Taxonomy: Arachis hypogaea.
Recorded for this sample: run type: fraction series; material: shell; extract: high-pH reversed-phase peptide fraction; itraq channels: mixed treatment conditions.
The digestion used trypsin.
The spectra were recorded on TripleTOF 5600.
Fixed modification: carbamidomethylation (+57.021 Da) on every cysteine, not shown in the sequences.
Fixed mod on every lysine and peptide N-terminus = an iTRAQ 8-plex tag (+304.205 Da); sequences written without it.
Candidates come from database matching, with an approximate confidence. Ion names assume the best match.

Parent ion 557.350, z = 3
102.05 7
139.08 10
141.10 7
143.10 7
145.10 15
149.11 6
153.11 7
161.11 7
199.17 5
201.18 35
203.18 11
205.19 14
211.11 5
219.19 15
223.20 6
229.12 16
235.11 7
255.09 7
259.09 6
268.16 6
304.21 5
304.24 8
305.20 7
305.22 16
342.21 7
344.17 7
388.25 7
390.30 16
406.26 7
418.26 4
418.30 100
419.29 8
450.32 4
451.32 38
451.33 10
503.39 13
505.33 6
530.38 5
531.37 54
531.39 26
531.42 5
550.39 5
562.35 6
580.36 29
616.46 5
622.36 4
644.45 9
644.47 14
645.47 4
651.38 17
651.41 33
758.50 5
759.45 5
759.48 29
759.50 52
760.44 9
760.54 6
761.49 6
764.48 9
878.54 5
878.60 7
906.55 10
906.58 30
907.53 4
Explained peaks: 451.32 is y1 +K, 580.36 is y2 +E, 651.41 is y3 +A, 764.48 is y4 +I, 418.30 is b1 +L, 644.47 is b3 +II, 759.50 is b4 +D, 906.55 is b5 +F, 562.35 is y2-H2O, 390.30 is a1, 503.39 is a2, 616.46 is a3, 102.05 is immonium E
Putative peptide: LIIDFIAEK (99%)
Modified residues: only the fixed ones
Molecular formula: C65[13C]14H132N16[15N]2O20
Theoretical neutral mass: 1669.0276 Da
Intensity explained: 39%
Backbone bonds with an ion: 7 of 8
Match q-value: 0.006
Neutral mass: 1669.028 Da